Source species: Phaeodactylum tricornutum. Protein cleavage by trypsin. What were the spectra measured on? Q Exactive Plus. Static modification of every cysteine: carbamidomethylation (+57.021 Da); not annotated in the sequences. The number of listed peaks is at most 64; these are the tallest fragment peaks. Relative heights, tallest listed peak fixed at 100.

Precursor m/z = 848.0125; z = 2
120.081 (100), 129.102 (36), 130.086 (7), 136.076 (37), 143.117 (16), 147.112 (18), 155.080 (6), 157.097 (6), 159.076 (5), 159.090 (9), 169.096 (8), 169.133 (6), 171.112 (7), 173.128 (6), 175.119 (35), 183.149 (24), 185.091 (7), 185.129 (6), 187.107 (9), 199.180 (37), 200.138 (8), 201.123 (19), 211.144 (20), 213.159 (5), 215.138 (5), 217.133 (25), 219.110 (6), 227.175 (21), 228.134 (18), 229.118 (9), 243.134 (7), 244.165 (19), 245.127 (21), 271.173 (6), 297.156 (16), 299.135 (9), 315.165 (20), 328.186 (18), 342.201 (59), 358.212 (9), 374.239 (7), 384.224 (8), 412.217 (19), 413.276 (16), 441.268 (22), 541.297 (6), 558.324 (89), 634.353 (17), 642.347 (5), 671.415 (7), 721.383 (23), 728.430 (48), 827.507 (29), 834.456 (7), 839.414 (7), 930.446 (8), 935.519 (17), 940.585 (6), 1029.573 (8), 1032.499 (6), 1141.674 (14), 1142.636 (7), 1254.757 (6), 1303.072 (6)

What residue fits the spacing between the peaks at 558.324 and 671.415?
The gap is 113.091, which matches leucine or isoleucine (L/I), residue mass 113.084.

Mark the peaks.
  147.112 y1 +K
  374.239 y3 +NL
  558.324 y5 +PS
  671.415 y6 +L
  728.430 y7 +G
  827.507 y8 +V
  940.585 y9 +L
  1141.674 y11 +SN
  1254.757 y12 +I
  227.175 b2 +LI
  342.201 b3 +D
  441.268 b4 +V
  129.102 y1-H2O
  130.086 y1-NH3
  541.297 y5-NH3
  199.180 a2
  413.276 a4
  297.156 int. ISN-H2O
  299.135 int. PSN
  315.165 int. ISN
  328.186 int. IDV
  384.224 int. NLVG
  412.217 int. LPSN

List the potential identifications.
LIDVISNLVGLPSNLK [good]

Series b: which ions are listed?
b2, b3 and b4.